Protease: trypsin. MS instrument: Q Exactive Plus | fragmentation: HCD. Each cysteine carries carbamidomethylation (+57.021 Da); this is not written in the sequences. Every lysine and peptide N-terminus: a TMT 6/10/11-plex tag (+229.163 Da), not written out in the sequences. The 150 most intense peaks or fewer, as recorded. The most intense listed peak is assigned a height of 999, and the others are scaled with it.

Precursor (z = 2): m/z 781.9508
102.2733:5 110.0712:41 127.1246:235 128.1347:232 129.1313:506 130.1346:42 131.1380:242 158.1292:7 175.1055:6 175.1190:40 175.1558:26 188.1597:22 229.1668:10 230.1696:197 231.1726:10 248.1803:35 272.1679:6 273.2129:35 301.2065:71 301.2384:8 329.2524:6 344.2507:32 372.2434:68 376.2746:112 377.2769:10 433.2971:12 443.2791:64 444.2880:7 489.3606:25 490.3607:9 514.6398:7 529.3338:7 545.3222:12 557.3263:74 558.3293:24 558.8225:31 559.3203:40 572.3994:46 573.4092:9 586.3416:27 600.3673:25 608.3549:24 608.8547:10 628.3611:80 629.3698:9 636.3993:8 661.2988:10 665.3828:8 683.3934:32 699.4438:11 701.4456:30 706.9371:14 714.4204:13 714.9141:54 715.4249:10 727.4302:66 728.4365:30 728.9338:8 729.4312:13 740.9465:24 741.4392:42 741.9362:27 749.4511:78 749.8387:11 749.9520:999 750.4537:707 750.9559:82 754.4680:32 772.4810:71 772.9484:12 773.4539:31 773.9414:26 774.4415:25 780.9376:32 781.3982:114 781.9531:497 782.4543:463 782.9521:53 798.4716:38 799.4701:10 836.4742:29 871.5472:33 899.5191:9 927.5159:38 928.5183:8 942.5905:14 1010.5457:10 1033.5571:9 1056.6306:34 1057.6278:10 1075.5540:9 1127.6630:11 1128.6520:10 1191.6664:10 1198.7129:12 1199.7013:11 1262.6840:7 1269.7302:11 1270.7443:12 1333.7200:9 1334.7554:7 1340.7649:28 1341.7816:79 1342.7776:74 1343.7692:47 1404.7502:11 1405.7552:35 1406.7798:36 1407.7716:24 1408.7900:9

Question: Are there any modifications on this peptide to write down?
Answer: Yes, list oxidation on M9.

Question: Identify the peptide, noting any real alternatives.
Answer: AAANAVAEM[+15.9949]LK, probability 99%

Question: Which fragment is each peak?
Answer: 376.27: y1 | 489.36: y2 | 636.40: y3 | 836.47: y5 | 1191.67: y9 | 1262.68: y10 | 301.21: b1 | 372.24: b2 | 443.28: b3 | 557.33: b4 | 628.36: b5 | 727.43: b6 | 798.47: b7 | 927.52: b8 | 572.40: y3-CH4SO | 772.48: y5-CH4SO | 871.55: y6-CH4SO | 1056.63: y8-CH4SO | 1127.66: y9-CH4SO | 1010.55: b9-CH4SO | 273.21: a1 | 344.25: a2 | 600.37: a5 | 899.52: a8 | 749.95: p-CH4SO²⁺ | 772.95: p-H2O²⁺ | 781.95: p²⁺ | 230.17: cleaved tag | 127.12: reporter ion | 128.13: reporter ion | 129.13: reporter ion | 130.13: reporter ion | 131.14: reporter ion | 231.17: cleaved tag isotope | 377.28: y1 isotope | 490.36: y2 isotope | 558.33: b4 isotope | 629.37: b5 isotope | 728.44: b6 isotope | 750.45: p-CH4SO²⁺ isotope | 750.96: p-CH4SO²⁺ 2nd isotope | 782.45: p²⁺ isotope | 782.95: p²⁺ 2nd isotope | 799.47: b7 isotope | 928.52: b8 isotope | 1057.63: y8-CH4SO isotope

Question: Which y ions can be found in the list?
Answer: y1, y2, y3, y5, y9 and y10.

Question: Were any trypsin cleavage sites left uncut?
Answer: None were missed.